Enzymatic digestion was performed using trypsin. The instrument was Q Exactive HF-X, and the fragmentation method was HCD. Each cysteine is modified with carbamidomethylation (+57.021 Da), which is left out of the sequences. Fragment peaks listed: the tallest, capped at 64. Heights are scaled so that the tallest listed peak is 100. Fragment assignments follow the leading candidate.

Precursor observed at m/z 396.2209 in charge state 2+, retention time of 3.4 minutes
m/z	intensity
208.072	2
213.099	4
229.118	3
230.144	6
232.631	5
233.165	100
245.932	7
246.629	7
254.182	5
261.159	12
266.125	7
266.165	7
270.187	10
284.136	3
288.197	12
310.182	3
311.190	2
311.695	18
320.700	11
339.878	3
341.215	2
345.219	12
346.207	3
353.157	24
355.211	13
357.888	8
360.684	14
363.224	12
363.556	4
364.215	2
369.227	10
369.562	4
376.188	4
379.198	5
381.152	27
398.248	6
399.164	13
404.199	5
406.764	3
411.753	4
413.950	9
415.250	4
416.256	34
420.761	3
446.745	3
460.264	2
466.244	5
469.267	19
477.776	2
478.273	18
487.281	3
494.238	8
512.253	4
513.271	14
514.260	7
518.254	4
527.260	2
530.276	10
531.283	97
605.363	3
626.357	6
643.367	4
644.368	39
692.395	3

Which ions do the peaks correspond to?
288.20	y2 +HK[Label:2H(4)]
345.22	y3 +G
416.26	y4 +A
531.28	y5 +D
644.37	y6 +L
261.16	b2 +FL
376.19	b3 +D
270.19	y2-H2O
398.25	y4-H2O
513.27	y5-H2O
514.26	y5-NH3
626.36	y6-H2O
233.17	a2
229.12	int LD
266.13	int AGH
381.15	int DAGH

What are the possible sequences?
FLDAGHK[Label:2H(4)] - 99%

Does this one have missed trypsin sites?
It has none.

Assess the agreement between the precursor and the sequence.
Calculation gives m/z 396.2210, hence an error of -0.4 ppm.

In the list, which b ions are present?
b2 and b3.